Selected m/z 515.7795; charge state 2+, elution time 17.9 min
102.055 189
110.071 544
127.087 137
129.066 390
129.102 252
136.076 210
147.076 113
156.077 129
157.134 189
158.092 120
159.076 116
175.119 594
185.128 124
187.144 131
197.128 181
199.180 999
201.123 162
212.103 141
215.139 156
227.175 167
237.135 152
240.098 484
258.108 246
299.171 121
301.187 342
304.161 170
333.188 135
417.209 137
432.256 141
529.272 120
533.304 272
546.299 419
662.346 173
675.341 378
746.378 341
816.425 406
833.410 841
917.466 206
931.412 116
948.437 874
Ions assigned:
175.119	y1
816.425	y8
533.304	y5
917.466	y9
102.055	immonium E
197.128	b2-18
662.346	y6
215.139	b2
333.188	y3
187.144	a2
158.092	y1-17
Call: ITGPESIASR
Conf.: 99%
Chemical formula: C43H75N13O16 | Precursor mass error: -1.0 ppm | Explained intensity: 23% | Backbone bonds with an ion: 6 of 9 | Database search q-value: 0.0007 | Measured neutral mass: 1029.544 Da | Order taken from the database: G3-P4, S6-I7, A8-S9
Probable co-eluting peptide: LIEQLDSAENKER (3+), giving b2 227.175, y2 304.161, y3 432.256, y4 546.299, y5 675.341, y6 746.378, y7 833.410, y8 948.437

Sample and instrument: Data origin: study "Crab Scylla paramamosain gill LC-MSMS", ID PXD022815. Species sampled: Scylla paramamosain. The enzyme used for digestion was trypsin. Fragment spectra were generated by HCD and measured on Orbitrap Fusion Lumos.